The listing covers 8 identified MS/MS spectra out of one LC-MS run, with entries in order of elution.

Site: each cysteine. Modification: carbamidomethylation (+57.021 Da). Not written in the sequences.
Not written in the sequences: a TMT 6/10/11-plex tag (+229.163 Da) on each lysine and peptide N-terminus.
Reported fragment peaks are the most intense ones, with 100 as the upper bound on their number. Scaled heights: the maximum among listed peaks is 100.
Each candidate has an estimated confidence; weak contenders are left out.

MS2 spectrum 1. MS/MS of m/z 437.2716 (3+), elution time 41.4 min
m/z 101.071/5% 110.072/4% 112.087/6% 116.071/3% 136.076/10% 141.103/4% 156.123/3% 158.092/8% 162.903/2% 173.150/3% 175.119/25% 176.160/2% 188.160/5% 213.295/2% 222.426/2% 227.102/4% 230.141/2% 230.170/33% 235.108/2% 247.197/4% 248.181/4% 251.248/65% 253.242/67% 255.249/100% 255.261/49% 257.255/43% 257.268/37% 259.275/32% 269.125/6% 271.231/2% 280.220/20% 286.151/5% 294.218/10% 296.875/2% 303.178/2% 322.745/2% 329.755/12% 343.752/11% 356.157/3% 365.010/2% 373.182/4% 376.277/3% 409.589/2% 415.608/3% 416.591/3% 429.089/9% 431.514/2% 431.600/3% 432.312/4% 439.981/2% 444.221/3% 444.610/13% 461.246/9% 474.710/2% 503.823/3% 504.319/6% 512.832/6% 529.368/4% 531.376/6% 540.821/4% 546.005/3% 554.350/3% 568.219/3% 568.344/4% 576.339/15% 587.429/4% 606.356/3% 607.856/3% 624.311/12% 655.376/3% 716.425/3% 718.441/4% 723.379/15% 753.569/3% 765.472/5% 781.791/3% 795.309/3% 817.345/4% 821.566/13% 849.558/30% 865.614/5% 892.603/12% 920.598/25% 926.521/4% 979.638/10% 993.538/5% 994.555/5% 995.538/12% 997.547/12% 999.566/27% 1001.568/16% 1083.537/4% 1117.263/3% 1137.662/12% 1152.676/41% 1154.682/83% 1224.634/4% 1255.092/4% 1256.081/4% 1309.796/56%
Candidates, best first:
1. KVYASQR	very strong, 99%
Stretches of unproven order: none
Interpreted peaks:
1309.796,precursor
230.170,cleaved tag
849.558,b3
175.119,y1
920.598,b4
723.379,y6
821.566,a3
624.311,y5
892.603,a4
343.752,b2++
294.218,b1++
136.076,imm Y
461.246,y4
158.092,y1-NH3
504.319,b5++
112.087,imm R-NH3
286.151,y2-NH3
101.071,imm Q
568.344,b6++
587.429,b1
373.182,y3-NH3
431.600,precursor-NH3+++
444.221,y4-NH3
303.178,y2

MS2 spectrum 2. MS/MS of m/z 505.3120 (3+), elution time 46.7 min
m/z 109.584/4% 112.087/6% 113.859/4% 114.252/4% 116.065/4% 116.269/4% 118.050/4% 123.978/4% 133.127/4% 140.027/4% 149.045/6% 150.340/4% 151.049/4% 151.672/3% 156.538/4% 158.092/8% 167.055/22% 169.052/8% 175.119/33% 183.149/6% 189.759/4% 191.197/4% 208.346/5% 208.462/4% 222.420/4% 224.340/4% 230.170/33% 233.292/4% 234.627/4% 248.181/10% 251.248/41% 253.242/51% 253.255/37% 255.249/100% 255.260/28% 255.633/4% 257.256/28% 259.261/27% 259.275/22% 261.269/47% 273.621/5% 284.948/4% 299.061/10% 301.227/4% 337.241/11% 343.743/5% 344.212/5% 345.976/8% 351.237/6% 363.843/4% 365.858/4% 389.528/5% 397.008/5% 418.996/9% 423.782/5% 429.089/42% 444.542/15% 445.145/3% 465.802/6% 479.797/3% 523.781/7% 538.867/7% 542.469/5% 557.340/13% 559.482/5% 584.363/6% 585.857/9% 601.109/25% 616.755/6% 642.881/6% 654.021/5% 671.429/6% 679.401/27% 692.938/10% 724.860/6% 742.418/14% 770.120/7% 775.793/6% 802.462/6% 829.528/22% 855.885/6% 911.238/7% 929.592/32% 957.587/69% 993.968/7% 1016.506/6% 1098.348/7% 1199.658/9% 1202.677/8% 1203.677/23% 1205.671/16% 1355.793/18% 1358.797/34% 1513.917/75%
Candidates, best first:
1. NKAGQPLTAR	strong, 90%
Stretches of unproven order: P6-L7, T8-A9
Interpreted peaks:
1513.917,precursor
957.587,b5
230.170,cleaved tag
175.119,y1
929.592,a5
829.528,b4
742.418,y7
557.340,y5
585.857,y9++
158.092,y1-NH3
112.087,imm R-NH3
351.237,b2++
584.363,b7++
344.212,b1

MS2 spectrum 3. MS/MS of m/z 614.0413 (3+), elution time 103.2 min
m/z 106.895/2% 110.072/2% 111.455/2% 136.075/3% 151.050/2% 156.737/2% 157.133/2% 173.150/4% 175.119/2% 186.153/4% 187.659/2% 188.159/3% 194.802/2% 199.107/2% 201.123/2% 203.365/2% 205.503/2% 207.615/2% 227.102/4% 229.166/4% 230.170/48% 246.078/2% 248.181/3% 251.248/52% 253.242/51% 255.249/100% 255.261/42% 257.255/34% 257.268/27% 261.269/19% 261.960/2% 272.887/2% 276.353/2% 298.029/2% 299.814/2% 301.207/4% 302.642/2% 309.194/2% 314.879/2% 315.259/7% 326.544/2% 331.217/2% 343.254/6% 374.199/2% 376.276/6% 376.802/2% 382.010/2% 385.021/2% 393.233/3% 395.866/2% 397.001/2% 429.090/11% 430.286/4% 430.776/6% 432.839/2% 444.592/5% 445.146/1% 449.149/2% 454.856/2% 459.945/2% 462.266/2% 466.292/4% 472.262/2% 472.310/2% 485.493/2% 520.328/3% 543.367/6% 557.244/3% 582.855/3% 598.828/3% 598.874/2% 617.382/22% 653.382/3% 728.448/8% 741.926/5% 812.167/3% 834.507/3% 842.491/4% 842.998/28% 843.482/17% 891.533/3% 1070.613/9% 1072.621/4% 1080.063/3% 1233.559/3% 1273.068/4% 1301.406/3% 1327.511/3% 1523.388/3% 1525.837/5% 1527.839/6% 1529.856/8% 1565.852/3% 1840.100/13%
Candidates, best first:
1. ISLANLRPEPGSK	strong, 90%
Stretches of unproven order: A4-N5, L6-R7, P8-E9, G11-S12
Interpreted peaks:
230.170,cleaved tag
617.382,y4
843.482,y6
1840.100,precursor
728.448,b5
315.259,a1
343.254,b1
543.367,b3
376.276,y1
430.286,b2
520.328,y3
309.194,y4++

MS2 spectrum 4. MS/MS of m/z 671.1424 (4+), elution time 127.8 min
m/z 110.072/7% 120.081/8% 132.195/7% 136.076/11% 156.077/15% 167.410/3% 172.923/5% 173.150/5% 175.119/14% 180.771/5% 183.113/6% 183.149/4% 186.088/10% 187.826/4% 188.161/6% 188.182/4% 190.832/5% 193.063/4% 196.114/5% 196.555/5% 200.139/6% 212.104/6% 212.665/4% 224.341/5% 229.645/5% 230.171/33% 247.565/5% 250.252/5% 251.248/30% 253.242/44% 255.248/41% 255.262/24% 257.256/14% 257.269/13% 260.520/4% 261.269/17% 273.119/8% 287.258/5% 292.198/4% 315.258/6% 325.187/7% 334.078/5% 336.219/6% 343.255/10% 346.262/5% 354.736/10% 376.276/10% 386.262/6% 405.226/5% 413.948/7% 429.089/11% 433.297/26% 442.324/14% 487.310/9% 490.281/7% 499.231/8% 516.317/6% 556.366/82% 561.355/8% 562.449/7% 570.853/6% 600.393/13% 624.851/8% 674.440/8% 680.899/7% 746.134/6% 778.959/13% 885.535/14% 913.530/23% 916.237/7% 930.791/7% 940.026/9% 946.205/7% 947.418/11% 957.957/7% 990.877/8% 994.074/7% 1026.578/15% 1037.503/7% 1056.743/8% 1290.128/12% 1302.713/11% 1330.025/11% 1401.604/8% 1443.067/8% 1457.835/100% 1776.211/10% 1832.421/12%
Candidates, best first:
1. IVNPTSGQVVPLGEKGEIMVR	strong, 90%
Stretches of unproven order: P4-Q8, L12-I18, M19-V20
Interpreted peaks:
1457.835,y11
556.366,b3
230.171,cleaved tag
1026.578,b8
442.324,b2
175.119,y1
778.959,y12++
343.255,b1
273.119,internal-SGQ
680.899,y10++
315.258,a1
405.226,y3

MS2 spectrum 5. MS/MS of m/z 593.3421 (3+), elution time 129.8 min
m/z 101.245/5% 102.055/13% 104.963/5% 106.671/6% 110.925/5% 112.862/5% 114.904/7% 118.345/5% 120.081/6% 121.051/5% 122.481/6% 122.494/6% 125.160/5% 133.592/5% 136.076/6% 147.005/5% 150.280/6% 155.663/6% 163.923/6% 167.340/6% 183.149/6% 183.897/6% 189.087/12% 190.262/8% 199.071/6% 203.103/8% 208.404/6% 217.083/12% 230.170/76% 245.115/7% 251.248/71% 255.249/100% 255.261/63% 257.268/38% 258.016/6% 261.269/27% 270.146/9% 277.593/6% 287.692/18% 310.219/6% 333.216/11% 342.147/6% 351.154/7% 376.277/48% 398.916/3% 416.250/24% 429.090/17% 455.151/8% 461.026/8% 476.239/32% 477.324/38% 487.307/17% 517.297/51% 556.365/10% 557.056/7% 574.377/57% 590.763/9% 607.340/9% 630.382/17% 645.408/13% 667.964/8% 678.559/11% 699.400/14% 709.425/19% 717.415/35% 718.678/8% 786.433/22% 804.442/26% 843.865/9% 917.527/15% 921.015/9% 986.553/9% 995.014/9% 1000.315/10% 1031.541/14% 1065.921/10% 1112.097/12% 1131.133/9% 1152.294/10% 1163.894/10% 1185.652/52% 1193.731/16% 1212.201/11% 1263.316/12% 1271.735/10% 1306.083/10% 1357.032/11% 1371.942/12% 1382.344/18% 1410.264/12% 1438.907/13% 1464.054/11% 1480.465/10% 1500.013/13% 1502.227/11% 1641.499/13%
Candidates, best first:
1. WTISSLSEAPTK	very strong, 99%
Stretches of unproven order: S7-E8
Interpreted peaks:
230.170,cleaved tag
574.377,y3
517.297,b2
376.277,y1
477.324,y2
717.415,b4
804.442,b5
416.250,b1
786.433,b5-H2O
287.692,y3++
630.382,b3
917.527,b6
699.400,b4-H2O
645.408,y4
102.055,imm E
556.365,y3-H2O
986.553,b7-H2O
270.146,internal-APT

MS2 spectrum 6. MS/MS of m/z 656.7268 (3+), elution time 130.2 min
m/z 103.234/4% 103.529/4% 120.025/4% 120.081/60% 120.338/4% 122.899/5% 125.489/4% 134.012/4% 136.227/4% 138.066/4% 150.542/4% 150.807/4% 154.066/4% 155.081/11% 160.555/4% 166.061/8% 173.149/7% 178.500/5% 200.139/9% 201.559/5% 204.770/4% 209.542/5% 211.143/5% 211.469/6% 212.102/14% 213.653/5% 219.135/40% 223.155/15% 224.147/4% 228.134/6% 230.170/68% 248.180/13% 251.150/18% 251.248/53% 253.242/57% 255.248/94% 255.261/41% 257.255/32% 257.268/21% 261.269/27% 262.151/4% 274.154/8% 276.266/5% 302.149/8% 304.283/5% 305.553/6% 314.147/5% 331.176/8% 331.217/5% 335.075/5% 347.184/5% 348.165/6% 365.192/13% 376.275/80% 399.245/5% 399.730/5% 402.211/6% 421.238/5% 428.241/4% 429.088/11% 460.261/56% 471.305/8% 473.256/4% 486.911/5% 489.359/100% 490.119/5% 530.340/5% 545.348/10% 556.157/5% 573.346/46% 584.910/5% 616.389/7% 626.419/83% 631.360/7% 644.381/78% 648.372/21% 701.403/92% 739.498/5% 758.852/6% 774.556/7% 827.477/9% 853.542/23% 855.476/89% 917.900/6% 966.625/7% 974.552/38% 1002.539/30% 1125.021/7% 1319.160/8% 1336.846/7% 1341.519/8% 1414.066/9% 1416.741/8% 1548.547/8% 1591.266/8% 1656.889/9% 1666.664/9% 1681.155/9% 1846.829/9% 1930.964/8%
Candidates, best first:
1. TEIAGPGFINIHLK	very strong, 99%
Stretches of unproven order: P6-G7
Interpreted peaks:
489.359,y2
701.403,b5
855.476,b7
626.419,y3
376.275,y1
644.381,b4
230.170,cleaved tag
120.081,imm F
460.261,b2
573.346,b3
974.552,a8
1002.539,b8
853.542,y5
251.150,internal-IH
223.155,internal-IH-CO
212.102,internal-GPG
365.192,internal-NIH
155.081,internal-GP
545.348,a3
827.477,a7
200.139,internal-IN-CO
302.149,internal-PGF
616.389,a4
966.625,y6
228.134,internal-IN
739.498,y4
331.217,b1

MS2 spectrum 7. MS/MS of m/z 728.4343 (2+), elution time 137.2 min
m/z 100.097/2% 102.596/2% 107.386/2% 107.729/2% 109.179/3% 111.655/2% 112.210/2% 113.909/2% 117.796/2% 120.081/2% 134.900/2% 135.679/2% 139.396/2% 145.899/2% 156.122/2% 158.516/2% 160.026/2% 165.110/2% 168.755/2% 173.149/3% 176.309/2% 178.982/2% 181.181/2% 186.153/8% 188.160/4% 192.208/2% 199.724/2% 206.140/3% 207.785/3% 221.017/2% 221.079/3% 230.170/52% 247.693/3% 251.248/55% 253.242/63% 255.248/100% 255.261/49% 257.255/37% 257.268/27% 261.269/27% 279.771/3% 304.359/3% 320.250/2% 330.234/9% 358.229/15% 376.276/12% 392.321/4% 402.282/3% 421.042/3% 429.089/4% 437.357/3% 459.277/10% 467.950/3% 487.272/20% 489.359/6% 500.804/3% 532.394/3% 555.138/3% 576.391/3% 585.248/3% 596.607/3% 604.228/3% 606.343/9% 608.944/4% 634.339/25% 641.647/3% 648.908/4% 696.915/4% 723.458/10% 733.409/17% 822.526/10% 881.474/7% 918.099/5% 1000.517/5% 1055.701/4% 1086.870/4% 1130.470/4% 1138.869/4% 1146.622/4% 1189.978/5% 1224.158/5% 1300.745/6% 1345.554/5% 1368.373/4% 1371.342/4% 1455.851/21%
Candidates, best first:
1. QEFVFSLK	very strong, 99%
Stretches of unproven order: none
Interpreted peaks:
230.170,cleaved tag
634.339,b3
1455.851,precursor
487.272,b2
733.409,b4
358.229,b1
376.276,y1
822.526,y5
723.458,y4
459.277,a2
330.234,a1
606.343,a3
489.359,y2
576.391,y3
120.081,imm F

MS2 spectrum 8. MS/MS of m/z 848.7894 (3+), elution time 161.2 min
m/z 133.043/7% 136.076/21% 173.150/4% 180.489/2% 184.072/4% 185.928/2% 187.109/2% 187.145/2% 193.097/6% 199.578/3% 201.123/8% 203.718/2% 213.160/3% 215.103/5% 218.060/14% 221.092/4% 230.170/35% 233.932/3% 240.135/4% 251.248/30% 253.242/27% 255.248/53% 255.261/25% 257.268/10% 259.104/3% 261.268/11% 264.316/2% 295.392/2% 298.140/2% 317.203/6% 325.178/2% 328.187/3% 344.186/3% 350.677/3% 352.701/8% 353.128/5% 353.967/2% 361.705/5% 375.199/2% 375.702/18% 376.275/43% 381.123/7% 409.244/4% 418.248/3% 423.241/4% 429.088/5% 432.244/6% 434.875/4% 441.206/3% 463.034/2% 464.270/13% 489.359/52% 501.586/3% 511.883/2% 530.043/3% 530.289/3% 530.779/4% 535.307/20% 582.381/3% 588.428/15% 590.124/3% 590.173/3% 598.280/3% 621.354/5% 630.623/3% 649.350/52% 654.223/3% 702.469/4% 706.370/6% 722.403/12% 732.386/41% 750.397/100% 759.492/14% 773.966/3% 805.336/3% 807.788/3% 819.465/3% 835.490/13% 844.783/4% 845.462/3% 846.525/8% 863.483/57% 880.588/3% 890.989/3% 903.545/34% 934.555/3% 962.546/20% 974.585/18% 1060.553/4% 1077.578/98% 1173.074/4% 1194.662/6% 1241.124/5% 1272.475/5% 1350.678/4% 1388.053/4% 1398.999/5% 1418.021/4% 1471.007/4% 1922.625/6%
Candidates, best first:
1. SFANTLVDICGYAGSGNVLK	very strong, 99%
Stretches of unproven order: I9-C10, G11-Y12
Interpreted peaks:
750.397,b5
1077.578,b8
863.483,b6
649.350,b4
489.359,y2
376.275,y1
732.386,b5-H2O
230.170,cleaved tag
903.545,y7
136.076,imm Y
535.307,b3
962.546,b7
974.585,y8
588.428,y3
759.492,y5
218.060,internal-CG
835.490,a6
464.270,b2
722.403,a5
846.525,y6
133.043,imm C(cam)
381.123,internal-CGY
317.203,b1
1194.662,y10
193.097,internal-GY-CO
215.103,internal-VD
621.354,a4
1060.553,b8-NH3
221.092,internal-GY
702.469,y4
934.555,a7
259.104,internal-SGN
213.160,internal-LV
328.187,internal-LVD
187.109,internal-VD-CO

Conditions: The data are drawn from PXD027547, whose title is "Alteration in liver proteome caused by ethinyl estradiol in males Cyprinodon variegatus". The sample derives from Cyprinodon variegatus. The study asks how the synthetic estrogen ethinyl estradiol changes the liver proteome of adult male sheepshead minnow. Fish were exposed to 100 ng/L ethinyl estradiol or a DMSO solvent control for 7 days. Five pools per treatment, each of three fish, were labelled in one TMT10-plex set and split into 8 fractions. Experimental condition: run type: fraction series; material: liver; sex: male; TMT mix: 5 ethinyl estradiol 100 ng/L pools and 5 solvent control (DMSO) pools; time: 7 days exposure. Digestion: trypsin. The mass spectrometer was LTQ Orbitrap Elite.